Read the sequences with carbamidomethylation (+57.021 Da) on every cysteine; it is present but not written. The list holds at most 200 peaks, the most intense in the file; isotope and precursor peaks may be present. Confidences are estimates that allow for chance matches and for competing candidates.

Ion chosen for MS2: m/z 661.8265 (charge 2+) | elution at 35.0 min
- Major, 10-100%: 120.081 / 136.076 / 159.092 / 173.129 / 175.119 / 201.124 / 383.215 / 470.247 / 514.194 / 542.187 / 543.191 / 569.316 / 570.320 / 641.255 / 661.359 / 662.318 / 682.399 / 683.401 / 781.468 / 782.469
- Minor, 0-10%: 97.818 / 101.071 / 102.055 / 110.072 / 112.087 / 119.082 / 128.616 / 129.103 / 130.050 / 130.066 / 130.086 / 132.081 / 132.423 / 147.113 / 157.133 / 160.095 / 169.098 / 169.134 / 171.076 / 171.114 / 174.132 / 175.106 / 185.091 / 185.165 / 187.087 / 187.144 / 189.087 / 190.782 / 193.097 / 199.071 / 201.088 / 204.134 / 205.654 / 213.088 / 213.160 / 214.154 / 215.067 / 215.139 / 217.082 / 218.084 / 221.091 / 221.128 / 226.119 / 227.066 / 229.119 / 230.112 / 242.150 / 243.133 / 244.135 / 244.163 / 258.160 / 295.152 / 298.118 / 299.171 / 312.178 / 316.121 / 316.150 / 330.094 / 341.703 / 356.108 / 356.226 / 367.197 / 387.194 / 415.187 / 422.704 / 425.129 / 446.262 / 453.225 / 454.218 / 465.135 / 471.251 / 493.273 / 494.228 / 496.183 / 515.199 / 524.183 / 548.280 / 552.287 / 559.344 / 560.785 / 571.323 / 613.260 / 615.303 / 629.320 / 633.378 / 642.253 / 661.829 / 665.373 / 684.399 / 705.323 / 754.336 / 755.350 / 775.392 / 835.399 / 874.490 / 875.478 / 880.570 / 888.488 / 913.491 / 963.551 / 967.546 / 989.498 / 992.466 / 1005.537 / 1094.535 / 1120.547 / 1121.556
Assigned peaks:
y1 +R	175.12
y2 +H	312.18
y3 +A	383.22
y4 +S	470.25
y5 +V	569.32
y6 +L	682.40
y6^2	341.70
y7 +V	781.47
y8 +W	967.55
b2 +(-17.03)-QD	227.07
b3 +E	356.11
b4 +W	542.19
b5 +V	641.26
b6 +L	754.34
y2-17	295.15
y4-17	453.23
y5-17	552.29
y6-17	665.37
b7-18	835.40
a2	199.07
a4	514.19
a5	613.26
p^2	661.83
internal VL-28	185.17
internal VL	213.16
Q immonium	101.07
E immonium	102.06
H immonium	110.07
R-17 immonium	112.09
W immonium	159.09
W immonium M+1	160.10
y4 M+1	471.25
a4 M+1	515.20
b4 M+1	543.19
y5 M+1	570.32
y5 M+2	571.32
b5 M+1	642.25
y6 M+1	683.40
y6 M+2	684.40
y7 M+1	782.47
ID: (-17.03)-QDEWVLVSAHR
ID confidence: 99%
Modified residues: cyclisation to pyroglutamate on the N-terminus; Formula: C59H87N17O18; Calculated monoisotopic mass: 1321.6415 Da; Matched intensity: 70%; Backbone bonds with an ion: 9 of 10; Source protein: Galactose-1-phosphate uridylyltransferase (GALT, P07902); Location: 38-48; Residues the ladder does not order: Q1-D2

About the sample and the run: Species: Homo sapiens. Sample conditions: run type: fraction series; strain: Hep3B; material: cells; health: hepatocellular carcinoma; method: Q Exactive, data-dependent LC-MS/MS; fraction: fraction 4. Fragmentation method: HCD.